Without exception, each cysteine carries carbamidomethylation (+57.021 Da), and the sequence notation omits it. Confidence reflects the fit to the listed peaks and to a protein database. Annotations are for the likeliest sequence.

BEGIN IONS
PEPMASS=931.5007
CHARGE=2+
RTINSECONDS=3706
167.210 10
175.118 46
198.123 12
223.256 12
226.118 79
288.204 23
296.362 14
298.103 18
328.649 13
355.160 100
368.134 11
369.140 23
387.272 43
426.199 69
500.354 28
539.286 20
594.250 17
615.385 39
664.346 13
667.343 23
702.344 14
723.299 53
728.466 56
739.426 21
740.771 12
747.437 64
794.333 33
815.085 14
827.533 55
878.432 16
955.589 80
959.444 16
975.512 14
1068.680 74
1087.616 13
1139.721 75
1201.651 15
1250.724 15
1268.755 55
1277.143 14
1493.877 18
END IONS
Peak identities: 175.118 [y1 +R], 288.204 [y2 +L], 387.272 [y3 +V], 500.354 [y4 +I], 615.385 [y5 +D], 728.466 [y6 +L], 827.533 [y7 +V], 955.589 [y8 +Q], 1068.680 [y9 +L], 1139.721 [y10 +A], 1268.755 [y11 +E], 1493.877 [y13 +PQ], 747.437 [y13++], 298.103 [b3 +[-17.0265]-QAD], 369.140 [b4 +A], 594.250 [b6 +PQ], 723.299 [b7 +E], 794.333 [b8 +A], 198.123 [internal PQ-CO], 226.118 [internal PQ], 355.160 [internal PQE], 426.199 [internal APQE], 539.286 [internal PQEAL], 667.343 [internal PQEALQ]
Potential peptides:
#1 [-17.0265]-QADAPQEALQVLDIVLR (prob. 99%)
Molecular formula: C82H136N22O27
Theoretical neutral mass: 1860.9945 Da
Cleavages seen: 13 of 16

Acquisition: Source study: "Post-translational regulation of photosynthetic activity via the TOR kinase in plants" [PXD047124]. Biological source: Nicotiana benthamiana. Sample details: material: leaf; treatment: biotin labelling; time: 2 h; extract: streptavidin enrichment of biotinylated proteins. Peptides were produced with trypsin as the protease. The mass spectrometer used was Q Exactive, with HCD as the fragmentation method.